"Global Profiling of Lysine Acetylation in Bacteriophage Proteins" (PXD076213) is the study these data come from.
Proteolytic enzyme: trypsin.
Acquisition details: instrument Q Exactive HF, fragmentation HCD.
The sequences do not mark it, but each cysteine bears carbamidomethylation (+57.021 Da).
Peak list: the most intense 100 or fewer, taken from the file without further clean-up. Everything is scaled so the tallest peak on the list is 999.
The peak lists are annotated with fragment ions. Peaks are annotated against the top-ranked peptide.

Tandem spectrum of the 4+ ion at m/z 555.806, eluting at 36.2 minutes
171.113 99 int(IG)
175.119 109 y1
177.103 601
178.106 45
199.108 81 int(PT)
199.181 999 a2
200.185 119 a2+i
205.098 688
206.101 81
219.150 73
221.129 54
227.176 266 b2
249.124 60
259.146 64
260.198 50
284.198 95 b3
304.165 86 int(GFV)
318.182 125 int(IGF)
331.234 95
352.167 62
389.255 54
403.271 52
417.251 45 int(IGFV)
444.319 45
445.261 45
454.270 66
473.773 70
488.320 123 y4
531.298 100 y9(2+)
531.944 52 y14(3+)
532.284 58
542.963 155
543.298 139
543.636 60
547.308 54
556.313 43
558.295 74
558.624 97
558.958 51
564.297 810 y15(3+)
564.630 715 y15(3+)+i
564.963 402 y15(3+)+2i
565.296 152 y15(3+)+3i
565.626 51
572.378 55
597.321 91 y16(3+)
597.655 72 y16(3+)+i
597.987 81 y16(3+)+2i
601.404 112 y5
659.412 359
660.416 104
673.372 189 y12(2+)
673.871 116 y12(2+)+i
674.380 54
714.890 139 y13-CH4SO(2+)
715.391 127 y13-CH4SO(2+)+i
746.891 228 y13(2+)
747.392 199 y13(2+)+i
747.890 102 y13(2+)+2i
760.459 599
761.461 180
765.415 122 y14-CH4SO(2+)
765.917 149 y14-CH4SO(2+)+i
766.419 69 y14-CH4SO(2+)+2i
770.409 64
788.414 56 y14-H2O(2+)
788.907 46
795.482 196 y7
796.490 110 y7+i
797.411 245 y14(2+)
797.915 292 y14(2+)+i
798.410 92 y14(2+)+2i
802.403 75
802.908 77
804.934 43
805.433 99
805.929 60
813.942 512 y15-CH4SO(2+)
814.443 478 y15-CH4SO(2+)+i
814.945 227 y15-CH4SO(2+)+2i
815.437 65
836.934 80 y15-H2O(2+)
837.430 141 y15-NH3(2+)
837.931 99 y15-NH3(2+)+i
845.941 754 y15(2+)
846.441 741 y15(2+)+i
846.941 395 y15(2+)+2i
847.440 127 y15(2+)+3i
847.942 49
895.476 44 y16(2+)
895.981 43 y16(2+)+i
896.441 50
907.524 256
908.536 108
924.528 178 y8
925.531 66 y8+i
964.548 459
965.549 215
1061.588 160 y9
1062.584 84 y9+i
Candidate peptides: {"IIGFVPTM(ox)GNLHEGHLTLVR": "99%"}
Cleavages seen: 13 of 19
Precursor neutral mass: 2219.195 Da
Order not shown by the fragments: G9-L11, G14-H15, T17-V19
Further peaks fit a co-eluting peptide: FGFTSQIALK [z=2] - 205.098: b2, 260.198: y2, 331.234: y3, 352.167: b3, 444.319: y4, 572.378: y5, 659.412: y6, 760.459: y7, 907.524: y8, 964.548: y9